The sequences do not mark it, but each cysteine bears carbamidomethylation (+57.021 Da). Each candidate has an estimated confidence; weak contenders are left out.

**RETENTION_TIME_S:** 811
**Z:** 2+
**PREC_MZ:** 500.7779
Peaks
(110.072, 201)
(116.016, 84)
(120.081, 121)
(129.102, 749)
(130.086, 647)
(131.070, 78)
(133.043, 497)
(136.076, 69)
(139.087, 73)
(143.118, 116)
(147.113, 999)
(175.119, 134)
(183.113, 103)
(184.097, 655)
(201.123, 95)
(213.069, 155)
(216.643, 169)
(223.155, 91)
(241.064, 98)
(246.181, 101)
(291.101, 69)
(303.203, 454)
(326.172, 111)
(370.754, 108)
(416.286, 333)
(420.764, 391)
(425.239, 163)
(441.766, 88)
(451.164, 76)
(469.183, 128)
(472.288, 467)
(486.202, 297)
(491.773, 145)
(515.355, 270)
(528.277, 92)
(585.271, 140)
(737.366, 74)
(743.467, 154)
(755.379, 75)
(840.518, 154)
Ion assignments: y1 +K at 147.113; y2 +V at 246.181; y3 +G at 303.203; y4 +I at 416.286; y5 +V at 515.355; y6 +K(succ) at 743.467; y7 +P at 840.518; y7²⁺ at 420.764; b3 +CPK(succ) at 486.202; b4 +V at 585.271; b6 +IG at 755.379; y1-H2O at 129.102; y1-NH3 at 130.086; b6-H2O at 737.366; a1 at 133.043; prec-H2O²⁺ at 491.773; int. PK(succ) at 326.172; int. PK(succ)V at 425.239
Candidate: CPK(succ)VIGVK
Posterior probability: 99%
Modified residues: succinylation on K3; Elemental formula: C44H77N11O13S; Theoretical neutral mass: 999.5423 Da; Precursor error: -1.1 ppm; Intensity explained: 64%; Backbone bonds with an ion: 7 of 7; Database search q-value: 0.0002; Protein's organism: Mus musculus; Measured neutral mass: 999.541 Da; Order taken from the database: none

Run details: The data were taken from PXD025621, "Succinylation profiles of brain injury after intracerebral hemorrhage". Sample species: Mus musculus. Proteolytic enzyme: trypsin. Instrument: Q Exactive HF; fragmentation: HCD.